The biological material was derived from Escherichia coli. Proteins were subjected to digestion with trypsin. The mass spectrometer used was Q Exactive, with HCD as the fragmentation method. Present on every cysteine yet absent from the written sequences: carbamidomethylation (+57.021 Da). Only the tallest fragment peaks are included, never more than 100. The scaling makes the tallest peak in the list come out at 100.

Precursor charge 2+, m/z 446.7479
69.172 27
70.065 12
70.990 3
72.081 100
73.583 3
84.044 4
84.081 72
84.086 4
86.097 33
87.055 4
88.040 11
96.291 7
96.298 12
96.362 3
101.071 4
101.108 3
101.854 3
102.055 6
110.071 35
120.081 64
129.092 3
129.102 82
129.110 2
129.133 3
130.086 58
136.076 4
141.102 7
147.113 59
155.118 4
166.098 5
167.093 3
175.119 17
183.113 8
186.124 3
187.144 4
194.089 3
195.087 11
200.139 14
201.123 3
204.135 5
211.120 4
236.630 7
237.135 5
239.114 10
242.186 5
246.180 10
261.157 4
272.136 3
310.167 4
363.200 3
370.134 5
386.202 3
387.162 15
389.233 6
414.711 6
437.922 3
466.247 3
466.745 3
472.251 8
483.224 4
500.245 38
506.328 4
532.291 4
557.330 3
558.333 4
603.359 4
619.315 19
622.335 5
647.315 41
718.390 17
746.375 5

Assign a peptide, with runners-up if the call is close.
DRDIFVK, 99%

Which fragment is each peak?
147.113 [y1] | 246.180 [y2] | 506.328 [y4] | 389.233 [y6(2+)] | 272.136 [b2] | 387.162 [b3] | 500.245 [b4] | 647.315 [b5] | 746.375 [b6] | 129.102 [y1-H2O] | 130.086 [y1-NH3] | 370.134 [b3-NH3] | 483.224 [b4-NH3] | 88.040 [a1] | 472.251 [a4] | 619.315 [a5] | 718.390 [a6] | 261.157 [internal IF] | 72.081 [immonium V] | 84.081 [immonium K-NH3] | 86.097 [immonium L/I] | 101.108 [immonium K] | 120.081 [immonium F]

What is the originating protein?
D-xylose-binding periplasmic protein (xylF, P37387), residues 43 to 49.

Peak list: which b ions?
b2, b3, b4, b5 and b6.

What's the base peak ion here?
Ion immonium V is the peak at m/z 72.081: the immonium ion of valine.